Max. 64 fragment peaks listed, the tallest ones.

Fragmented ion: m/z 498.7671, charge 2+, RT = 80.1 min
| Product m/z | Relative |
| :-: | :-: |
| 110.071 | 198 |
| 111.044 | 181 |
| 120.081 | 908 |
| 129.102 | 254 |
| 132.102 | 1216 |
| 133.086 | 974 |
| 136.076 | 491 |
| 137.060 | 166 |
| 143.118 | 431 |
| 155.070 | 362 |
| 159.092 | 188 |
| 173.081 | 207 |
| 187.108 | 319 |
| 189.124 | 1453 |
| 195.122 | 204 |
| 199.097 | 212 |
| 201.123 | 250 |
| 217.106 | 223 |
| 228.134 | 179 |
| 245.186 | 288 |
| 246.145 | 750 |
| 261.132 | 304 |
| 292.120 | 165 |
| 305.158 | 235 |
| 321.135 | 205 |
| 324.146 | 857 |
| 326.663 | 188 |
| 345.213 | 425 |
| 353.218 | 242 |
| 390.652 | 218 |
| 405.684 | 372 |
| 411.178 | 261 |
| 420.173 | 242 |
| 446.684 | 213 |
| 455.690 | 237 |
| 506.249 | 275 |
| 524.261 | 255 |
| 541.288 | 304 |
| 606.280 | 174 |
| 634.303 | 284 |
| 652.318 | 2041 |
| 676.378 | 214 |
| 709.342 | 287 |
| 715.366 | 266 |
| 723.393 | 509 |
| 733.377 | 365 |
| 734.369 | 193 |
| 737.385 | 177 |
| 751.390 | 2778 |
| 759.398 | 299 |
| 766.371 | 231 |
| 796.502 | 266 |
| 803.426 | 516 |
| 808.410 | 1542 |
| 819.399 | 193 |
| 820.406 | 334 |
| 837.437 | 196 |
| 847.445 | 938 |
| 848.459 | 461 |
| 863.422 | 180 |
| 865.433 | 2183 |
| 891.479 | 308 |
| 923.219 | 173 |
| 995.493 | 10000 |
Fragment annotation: {"y1": 132.102, "y2": 189.124, "y3": 246.145, "y4": 345.213, "b2": 324.146, "b3": 411.178, "b4": 524.261, "b5": 652.318, "b5^2+": 326.663, "b6": 751.390, "b7": 808.410, "b8": 865.433, "y3-18": 228.134, "b4-18": 506.249, "b5-18": 634.303, "b6-18": 733.377, "b6-17": 734.369, "a6": 723.393, "a8": 837.437, "imm. H": 110.071, "imm. W": 159.092}
Interpretation: WHSLQVGGL (confidence 0.98)
Share of listed intensity explained: 41%
Source protein: FXYD domain-containing ion transport regulator 3 (FXYD3, Q14802)
Organism: Homo sapiens
Order taken from the database: W1-H2

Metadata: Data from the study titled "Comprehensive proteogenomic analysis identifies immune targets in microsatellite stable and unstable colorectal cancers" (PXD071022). The sample under study is from Homo sapiens. The sample: material: primary tumor tissue (colon); clinical group: colorectal adenocarcinoma; extract: HLA class I peptides (W6/32 immunoprecipitation). The samples were not digested with a protease. Instrument for these spectra: Orbitrap Ascend.